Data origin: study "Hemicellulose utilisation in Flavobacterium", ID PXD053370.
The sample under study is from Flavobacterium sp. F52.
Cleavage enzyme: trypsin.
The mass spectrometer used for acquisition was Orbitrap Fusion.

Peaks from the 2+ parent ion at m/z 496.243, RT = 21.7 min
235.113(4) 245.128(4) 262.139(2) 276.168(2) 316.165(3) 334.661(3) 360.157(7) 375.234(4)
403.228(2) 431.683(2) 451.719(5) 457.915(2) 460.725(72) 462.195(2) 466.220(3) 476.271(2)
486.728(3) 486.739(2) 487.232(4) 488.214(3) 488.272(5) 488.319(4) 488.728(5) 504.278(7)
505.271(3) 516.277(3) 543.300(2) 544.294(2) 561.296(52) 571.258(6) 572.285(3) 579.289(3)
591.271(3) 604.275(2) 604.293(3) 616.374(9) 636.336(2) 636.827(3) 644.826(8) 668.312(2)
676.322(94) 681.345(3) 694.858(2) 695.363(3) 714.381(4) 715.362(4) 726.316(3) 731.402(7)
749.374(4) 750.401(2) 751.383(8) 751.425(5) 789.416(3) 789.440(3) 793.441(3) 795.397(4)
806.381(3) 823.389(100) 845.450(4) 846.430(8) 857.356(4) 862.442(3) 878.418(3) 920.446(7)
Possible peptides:
1) APFDGTIDR | 99%
PTMs: none | Theoretical neutral mass: 990.4771 Da | Share of listed intensity explained: 65% | Bonds covered: 6 of 8 | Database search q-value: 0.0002
Peak annotations: y3+ 403.228 | y4+ 504.278 | y5+ 561.296 | y6+ 676.322 | y7+ 823.389 | y8+ 920.446 | y8++ 460.725 | b3+ 316.165 | b5+ 488.214 | y8-H2O++ 451.719 | precursor-H2O++ 487.232 | int(PF) 245.128